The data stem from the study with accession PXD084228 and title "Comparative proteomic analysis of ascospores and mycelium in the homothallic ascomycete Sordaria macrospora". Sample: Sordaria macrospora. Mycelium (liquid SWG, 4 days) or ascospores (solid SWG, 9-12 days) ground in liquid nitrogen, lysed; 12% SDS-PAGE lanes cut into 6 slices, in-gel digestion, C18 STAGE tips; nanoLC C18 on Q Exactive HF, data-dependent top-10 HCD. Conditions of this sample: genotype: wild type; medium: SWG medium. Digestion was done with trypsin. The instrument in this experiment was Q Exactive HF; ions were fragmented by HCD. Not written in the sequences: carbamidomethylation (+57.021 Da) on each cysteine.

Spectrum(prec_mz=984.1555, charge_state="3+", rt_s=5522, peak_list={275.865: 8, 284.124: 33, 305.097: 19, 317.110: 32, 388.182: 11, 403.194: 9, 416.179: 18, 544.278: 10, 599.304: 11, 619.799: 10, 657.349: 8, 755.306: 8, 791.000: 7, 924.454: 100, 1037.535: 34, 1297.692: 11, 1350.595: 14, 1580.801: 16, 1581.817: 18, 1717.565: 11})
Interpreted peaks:
924.454  y(7)
1037.535  y(8) +I
1297.692  y(10) +FI
1580.801  y(13) +PAD
317.110  b(3) +DSN
416.179  b(4) +V
755.306  b(8)-NH3
388.182  a(4)
284.124  internal-ADP
544.278  internal-PADFI
1581.817  y(13) M+1
Rank 1: DSNVLGDADPSSVLPADFIIPFENVYR
P(correct): 60%
Measured neutral mass: 2949.445 Da